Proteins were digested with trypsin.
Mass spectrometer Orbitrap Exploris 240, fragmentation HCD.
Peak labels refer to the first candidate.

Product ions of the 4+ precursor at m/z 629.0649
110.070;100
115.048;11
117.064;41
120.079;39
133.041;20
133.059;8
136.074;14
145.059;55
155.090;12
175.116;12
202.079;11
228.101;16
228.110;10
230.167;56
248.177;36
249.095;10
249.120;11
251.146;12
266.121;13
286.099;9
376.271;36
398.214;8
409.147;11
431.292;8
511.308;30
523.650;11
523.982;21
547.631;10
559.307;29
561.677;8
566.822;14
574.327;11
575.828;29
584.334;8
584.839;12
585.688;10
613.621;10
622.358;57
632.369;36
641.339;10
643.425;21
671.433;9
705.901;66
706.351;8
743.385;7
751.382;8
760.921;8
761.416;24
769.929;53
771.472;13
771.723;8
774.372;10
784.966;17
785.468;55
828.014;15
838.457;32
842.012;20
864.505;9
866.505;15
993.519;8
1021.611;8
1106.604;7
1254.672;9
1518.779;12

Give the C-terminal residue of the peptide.
Lysine, written K.

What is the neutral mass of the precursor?
Applying (m/z − 1.00728) × 4 yields 2512.230 Da.

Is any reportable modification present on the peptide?
The answer is yes: carbamidomethylation on C5, carbamidomethylation on C14, a TMT 6/10/11-plex tag on K16 and a TMT 6/10/11-plex tag on K17.

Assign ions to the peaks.
| m/z | ion |
|---|---|
| 376.27 | y1 +K[TMT6plex] |
| 431.29 | y3^2 +QK[TMT6plex] |
| 1021.61 | y4 +C[Carbamidomethyl] |
| 511.31 | y4^2 |
| 575.83 | y5^2 +E |
| 632.37 | y6^2 +L |
| 705.90 | y7^2 +F |
| 769.93 | y8^2 +Q |
| 838.46 | y9^2 +H |
| 559.31 | y9^3 |
| 145.06 | b2 +SG |
| 202.08 | b3 +G |
| 566.82 | y5-18^2 |
| 760.92 | y8-18^2 |
| 761.42 | y8-17^2 |
| 117.06 | a2 |
| 115.05 | int(GG) |
| 249.12 | int(TF) |
| 251.15 | int(IH) |
| 266.12 | int(HQ) |
| 398.21 | int(FIH) |
| 409.15 | int(C[Carbamidomethyl]TF) |
| 110.07 | immonium H |
| 120.08 | immonium F |
| 133.04 | immonium C(cam) |
| 230.17 | cleaved tag |

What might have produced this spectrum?
* SGGDC[Carbamidomethyl]TFIHQFLEC[Carbamidomethyl]QK[TMT6plex]K[TMT6plex], near certain, 99%

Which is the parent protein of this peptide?
Sarcolemmal membrane-associated protein (Slmap, Q3URD3), residues 419 to 435.